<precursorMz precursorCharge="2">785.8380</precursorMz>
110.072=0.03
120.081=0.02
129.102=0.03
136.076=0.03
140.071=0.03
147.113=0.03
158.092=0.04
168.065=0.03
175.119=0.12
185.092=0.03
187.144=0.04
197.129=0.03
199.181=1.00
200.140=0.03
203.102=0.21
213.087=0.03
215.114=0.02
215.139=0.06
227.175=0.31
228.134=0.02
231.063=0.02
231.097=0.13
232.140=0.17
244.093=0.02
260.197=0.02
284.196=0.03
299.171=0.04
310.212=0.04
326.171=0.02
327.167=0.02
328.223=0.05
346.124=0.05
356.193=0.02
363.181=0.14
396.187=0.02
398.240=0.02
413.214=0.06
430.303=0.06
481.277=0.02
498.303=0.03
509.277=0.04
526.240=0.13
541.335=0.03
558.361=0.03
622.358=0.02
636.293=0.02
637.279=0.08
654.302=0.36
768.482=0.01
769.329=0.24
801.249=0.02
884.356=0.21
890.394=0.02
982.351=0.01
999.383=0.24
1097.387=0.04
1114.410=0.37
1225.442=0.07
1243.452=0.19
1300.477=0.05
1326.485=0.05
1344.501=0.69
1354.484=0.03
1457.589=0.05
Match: IITEDDDDQYMGR (prob. 99%)
Mods: none; Intensity explained: 86%; Measured neutral mass: 1569.661 Da
Annotated peaks: y1 at 175.12 | y2 at 232.14 | y3 at 363.18 | y4 at 526.24 | y5 at 654.30 | y6 at 769.33 | y7 at 884.36 | y8 at 999.38 | y9 at 1114.41 | y10 at 1243.45 | y11 at 1344.50 | y12 at 1457.59 | b2 at 227.18 | b3 at 328.22 | y1-17 at 158.09 | y2-17 at 215.11 | y5-17 at 637.28 | y8-17 at 982.35 | y9-17 at 1097.39 | y10-18 at 1225.44 | y11-18 at 1326.49 | b3-18 at 310.21 | a2 at 199.18 | int(IT-28) at 187.14 | int(IT-18) at 197.13 | int(TE-28) at 203.10 | int(TE-18) at 213.09 | int(IT) at 215.14 | int(DD) at 231.06 | int(TE) at 231.10 | int(DQ) at 244.09 | int(TED) at 346.12 | Y immonium at 136.08

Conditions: Species in the dataset: Spodoptera frugiperda and Trichoplusia ni. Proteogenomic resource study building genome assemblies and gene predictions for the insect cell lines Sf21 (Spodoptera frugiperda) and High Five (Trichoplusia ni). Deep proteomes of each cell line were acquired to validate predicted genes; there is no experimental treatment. Sample conditions: strain: Sf21; material: cells; extract: tryptic peptides, high pH reversed-phase prefractionated; method: MaxQuant Andromeda peak list, HCD FTMS. The digest was prepared with trypsin. Charge deconvolution was applied to those fragments whose charge was readable.